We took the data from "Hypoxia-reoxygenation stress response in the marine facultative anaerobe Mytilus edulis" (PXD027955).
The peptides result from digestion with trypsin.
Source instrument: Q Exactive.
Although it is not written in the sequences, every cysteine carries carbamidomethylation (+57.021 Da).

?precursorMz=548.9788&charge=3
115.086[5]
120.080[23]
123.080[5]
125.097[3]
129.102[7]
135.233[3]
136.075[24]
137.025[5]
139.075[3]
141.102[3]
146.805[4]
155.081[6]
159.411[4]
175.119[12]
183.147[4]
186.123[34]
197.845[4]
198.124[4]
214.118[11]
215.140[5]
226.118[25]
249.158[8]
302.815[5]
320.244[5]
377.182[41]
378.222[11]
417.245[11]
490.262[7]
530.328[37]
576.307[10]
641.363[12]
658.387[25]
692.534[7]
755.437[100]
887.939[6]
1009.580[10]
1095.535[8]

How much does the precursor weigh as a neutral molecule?
1643.915 Da, where the mass equals 3 times (m/z − 1.00728).

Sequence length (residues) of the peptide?
It has 14 residues.

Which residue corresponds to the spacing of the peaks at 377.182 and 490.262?
The step is 113.080; leucine or isoleucine (L/I) has residue mass 113.084 and matches it.

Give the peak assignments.
175.119 [y1 +R], 417.245 [y3 +LE], 530.328 [y4 +L], 658.387 [y5 +Q], 755.437 [y6 +P], 378.222 [y6(2+)], 214.118 [b2 +NV], 377.182 [b3 +Y], 490.262 [b4 +I], 641.363 [y5-NH3], 186.123 [a2], 155.081 [internal-PG], 198.124 [internal-PQ-CO], 226.118 [internal-PQ], 120.080 [immonium F], 136.075 [immonium Y]

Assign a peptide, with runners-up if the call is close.
NVYIFPGVPQLLER
Estimated confidence: very likely, 90%

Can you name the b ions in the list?
b2, b3 and b4.